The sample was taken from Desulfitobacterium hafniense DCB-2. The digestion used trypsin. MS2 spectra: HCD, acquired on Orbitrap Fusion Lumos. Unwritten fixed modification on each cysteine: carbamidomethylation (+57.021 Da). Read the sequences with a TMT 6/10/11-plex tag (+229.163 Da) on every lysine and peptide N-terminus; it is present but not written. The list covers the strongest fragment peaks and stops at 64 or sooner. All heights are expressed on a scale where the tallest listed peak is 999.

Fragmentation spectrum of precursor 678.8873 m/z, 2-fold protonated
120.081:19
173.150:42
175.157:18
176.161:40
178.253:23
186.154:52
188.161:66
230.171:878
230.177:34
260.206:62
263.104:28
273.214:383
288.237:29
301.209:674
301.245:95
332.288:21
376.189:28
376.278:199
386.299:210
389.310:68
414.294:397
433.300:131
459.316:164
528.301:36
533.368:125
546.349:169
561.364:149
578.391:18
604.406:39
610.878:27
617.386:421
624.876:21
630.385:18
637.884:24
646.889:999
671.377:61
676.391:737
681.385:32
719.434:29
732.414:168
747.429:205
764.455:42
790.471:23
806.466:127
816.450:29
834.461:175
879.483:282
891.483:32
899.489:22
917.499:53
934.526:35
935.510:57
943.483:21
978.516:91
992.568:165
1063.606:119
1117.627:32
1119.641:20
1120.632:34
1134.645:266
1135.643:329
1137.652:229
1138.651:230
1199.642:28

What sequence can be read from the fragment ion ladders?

The precursor has m/z 678.8873 and charge 2+, which gives a neutral mass of 1355.760 Da.

y series, C-terminal residue first, counted from water plus a proton (19.018):
y1 376.278: +357.260 = K(+229.16)
y? 681.385: +305.107 = an unassigned stretch
y? 943.483: +262.098 = possibly D + F, or M + M (order not shown)
Delta (MH+ - last y): 413.28 = possibly A + L/I, after taking off the terminal +229.16 (order not shown)

b ladder (N-terminus first), start = proton (1.007):
b1 301.209: +300.202 = A with the terminal +229.16
b2 414.294: +113.085 = L/I
b3 561.364: +147.070 = F
b4 676.391: +115.027 = D
b5 747.429: +71.038 = A
b6 834.461: +87.032 = S
Subtract the last b ion from the whole peptide (MH+, less water): 504.30 = possibly K(+229.16) + M(+15.99) (order not shown)

b 834.461 plus y 376.278 differs from the neutral mass plus two protons by 147.04 = M(+15.99)

The match is AIFDASM(+15.99)K (calculated mass 1355.752 Da). Caveat: nothing in these steps tells L from I.

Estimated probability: 0.99
Peak assignments:
376.278 → y1
681.385 → y4
943.483 → y6
301.209 → b1
414.294 → b2
561.364 → b3
676.391 → b4
747.429 → b5
834.461 → b6
459.316 → y2-CH4SO
546.349 → y3-CH4SO
617.386 → y4-CH4SO
732.414 → y5-CH4SO
879.483 → y6-CH4SO
992.568 → y7-CH4SO
816.450 → b6-H2O
917.499 → b7-CH4SO
273.214 → a1
386.299 → a2
533.368 → a3
719.434 → a5
806.466 → a6
646.889 → parent-CH4SO²⁺
376.189 → internal IFD
120.081 → imm(F)
230.171 → intact tag